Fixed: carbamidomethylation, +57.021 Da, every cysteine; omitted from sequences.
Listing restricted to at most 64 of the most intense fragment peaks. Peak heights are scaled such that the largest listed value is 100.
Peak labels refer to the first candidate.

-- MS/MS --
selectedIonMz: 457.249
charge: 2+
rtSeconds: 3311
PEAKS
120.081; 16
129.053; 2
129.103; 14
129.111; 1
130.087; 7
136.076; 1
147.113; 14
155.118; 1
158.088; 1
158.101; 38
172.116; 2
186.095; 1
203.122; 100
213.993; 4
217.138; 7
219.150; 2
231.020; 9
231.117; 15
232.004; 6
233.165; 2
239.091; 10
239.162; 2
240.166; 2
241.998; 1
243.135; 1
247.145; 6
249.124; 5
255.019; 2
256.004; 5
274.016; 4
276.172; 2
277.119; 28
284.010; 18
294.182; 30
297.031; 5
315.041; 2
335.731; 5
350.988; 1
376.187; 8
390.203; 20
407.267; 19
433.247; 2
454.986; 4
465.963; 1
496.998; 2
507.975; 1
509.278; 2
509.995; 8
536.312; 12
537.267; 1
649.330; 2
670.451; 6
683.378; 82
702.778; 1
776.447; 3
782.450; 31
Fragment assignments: y1 +K 147.113, y2 +F 294.182, y3 +L 407.267, y4 +E 536.312, y5 +F 683.378, y6 +V 782.450, b2 +MV 231.117, y1-H2O 129.103, y1-NH3 130.087, y2-H2O 276.172, a2 203.122, int VF-CO 219.150, int EL 243.135, int VF 247.145, int FE-CO 249.124, int FE 277.119, int VFE 376.187, int FEL 390.203, imm F 120.081
Peptide call: MVFELFK 0.99
PTMs: none; Chemical formula: C45H68N8O10S; Monoisotopic mass: 912.4779 Da; Protein's organism: Homo sapiens; Observed mass: 912.483 Da; Residues whose order the peaks leave open: none

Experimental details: Taxonomy: Homo sapiens. These are HCD spectra.